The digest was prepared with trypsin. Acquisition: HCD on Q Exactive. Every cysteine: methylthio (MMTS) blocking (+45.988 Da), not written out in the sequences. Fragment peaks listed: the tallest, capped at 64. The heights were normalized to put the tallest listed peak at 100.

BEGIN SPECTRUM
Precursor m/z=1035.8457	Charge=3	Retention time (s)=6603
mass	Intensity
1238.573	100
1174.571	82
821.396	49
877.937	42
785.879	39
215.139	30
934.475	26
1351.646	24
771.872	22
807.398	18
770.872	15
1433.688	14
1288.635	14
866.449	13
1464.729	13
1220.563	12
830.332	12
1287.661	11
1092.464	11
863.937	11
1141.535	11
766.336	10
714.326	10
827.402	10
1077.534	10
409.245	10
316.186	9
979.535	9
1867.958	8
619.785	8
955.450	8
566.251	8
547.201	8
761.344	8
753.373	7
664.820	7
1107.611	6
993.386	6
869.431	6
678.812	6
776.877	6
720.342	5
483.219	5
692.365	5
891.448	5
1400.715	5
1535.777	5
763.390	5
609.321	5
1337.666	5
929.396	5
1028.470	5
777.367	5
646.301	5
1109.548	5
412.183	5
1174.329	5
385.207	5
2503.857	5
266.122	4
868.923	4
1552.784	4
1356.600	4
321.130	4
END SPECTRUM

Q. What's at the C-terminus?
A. Lysine (K)

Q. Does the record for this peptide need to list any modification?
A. Yes. What should be reported: oxidation on M24.

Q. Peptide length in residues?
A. The peptide is 29 residues long.

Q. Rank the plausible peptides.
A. TLTSQDDKPLNYGHALLPGEGAAM[+15.9949]AEYVK (confidence 0.99)

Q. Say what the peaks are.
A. b_2 = 215.14 | int. GHA = 266.12 | b_3 = 316.19 | b_4-H2O = 385.21 | y_3 = 409.25 | int. PGEGA = 412.18 | int. PGEGAA = 483.22 | y_5 = 609.32 | y_12(2+) = 619.79 | b_6 = 646.30 | y_6-CH4SO = 692.37 | b_7 = 761.34 | b_14-H2O(2+) = 776.88 | b_14-NH3(2+) = 777.37 | b_14(2+) = 785.88 | b_15(2+) = 821.40 | y_7 = 827.40 | b_16-H2O(2+) = 868.92 | b_16-NH3(2+) = 869.43 | b_16(2+) = 877.94 | b_17(2+) = 934.48 | y_9 = 955.45 | y_11 = 1141.54 | y_12-CH4SO = 1174.57 | y_12-H2O = 1220.56 | y_12 = 1238.57 | y_13-CH4SO = 1287.66 | y_13 = 1351.65 | b_13 = 1433.69 | y_14 = 1464.73 | y_15 = 1535.78 | b_17 = 1867.96